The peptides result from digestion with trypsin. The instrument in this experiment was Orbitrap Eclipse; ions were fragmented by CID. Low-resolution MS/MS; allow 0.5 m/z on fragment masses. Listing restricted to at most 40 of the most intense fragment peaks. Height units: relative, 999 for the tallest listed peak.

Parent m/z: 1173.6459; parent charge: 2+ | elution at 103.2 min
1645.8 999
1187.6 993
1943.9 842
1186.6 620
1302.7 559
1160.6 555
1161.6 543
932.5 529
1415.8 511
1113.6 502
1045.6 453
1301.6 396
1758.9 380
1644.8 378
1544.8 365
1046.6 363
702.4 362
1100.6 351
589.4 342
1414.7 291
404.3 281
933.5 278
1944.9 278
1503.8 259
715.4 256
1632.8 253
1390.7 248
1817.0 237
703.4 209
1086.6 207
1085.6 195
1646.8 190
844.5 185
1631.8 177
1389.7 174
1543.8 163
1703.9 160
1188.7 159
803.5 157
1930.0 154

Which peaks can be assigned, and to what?
y7 715.4, y8 +E 844.5, y11 +GAI 1085.6, y12 +T 1186.6, y13 +D 1301.6, y14 +I 1414.7, y15 +E 1543.8, y16 +T 1644.8, b1 +[TMTpro]-V 404.3, b3 +GQ 589.4, b4 +I 702.4, b5 +T 803.5, b6 +E 932.5, b7 +I 1045.6, b8 +D 1160.6, b11 +TGA 1389.7, b13 +IE 1631.8, b4 13C 703.4, b6 13C 933.5, b7 13C 1046.6

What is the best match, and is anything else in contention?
{"[TMTpro]-VGQITEIDTGAIEALLADGR": "almost certain"}